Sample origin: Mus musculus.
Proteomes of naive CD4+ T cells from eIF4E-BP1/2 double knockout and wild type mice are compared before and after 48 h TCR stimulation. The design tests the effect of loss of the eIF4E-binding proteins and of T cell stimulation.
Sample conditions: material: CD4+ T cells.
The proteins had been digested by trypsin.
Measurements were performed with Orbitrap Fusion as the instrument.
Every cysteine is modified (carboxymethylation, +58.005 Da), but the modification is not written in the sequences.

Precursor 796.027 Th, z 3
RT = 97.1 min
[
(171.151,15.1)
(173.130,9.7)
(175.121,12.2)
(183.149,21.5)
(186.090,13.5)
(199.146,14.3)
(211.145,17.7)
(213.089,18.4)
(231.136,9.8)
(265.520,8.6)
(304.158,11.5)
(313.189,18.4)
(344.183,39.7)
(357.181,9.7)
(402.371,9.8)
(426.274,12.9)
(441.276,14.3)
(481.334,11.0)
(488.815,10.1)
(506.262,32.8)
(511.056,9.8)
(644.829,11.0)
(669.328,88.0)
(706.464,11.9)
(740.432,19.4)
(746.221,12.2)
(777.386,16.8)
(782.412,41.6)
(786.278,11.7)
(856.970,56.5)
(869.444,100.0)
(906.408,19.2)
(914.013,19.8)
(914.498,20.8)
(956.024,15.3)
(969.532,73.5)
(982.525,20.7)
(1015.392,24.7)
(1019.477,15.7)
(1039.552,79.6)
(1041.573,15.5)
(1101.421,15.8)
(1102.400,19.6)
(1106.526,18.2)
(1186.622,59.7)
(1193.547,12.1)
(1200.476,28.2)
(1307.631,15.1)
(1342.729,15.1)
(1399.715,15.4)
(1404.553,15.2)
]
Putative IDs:
1. ANPDPNCCLGVFGLSLYTTER 0.99
Formula: C102H156N26O36S2
Calculated mass: 2385.0617 Da
Matched intensity: 43%
Cleavages seen: 9 of 20
Organism: Mus musculus
Measured neutral mass: 2385.059 Da
Order taken from the database: A1-N2, P3-V11, T18-E20
Fragment matches:
175.121 y1
506.262 y4
669.328 y5
782.412 y6
869.444 y7
982.525 y8
1039.552 y9
1186.622 y10
186.090 b2
1200.476 b11
1193.547 prec^2
213.089 int(PD)
746.221 int(PDPNCC)